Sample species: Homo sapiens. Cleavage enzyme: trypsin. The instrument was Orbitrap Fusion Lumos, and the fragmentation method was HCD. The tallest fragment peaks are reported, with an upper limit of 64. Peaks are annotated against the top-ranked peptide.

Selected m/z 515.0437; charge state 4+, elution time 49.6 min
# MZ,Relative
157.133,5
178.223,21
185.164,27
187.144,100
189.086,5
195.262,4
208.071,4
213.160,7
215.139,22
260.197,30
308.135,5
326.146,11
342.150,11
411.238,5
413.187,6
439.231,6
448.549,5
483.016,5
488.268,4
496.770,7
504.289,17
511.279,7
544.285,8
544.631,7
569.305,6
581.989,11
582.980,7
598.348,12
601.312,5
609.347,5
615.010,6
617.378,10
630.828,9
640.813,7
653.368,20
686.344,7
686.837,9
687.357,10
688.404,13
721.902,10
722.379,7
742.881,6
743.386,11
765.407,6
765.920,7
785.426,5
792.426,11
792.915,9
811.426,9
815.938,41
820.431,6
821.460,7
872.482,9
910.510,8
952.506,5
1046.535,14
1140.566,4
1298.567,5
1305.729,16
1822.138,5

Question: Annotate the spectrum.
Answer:
y2+	260.197
y5+	569.305
y7+	910.510
y11+	1305.729
y11++	653.368
y12++	721.902
y13++	765.407
y14++	815.938
y15++	872.482
y15+++	581.989
y16+++	615.010
b2+	215.139
a2+	187.144
internal-IV-CO	185.164
internal-TS	189.086
internal-IV	213.160
internal-TSH-H2O	308.135
internal-TSH	326.146
internal-ITSH	439.231

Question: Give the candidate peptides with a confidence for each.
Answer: TIVITSHPGQIVK[GG]HGDIK, probability 0.99

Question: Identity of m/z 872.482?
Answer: The ion at m/z 872.482 is y15++, corresponding to the last 15 residues (ITSHPGQIVKHGDIK), charge 2+.

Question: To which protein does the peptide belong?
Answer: DnaJ homolog subfamily A member 1 (DNAJA1, P31689), residues 284 to 301.

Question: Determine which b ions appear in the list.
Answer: b2.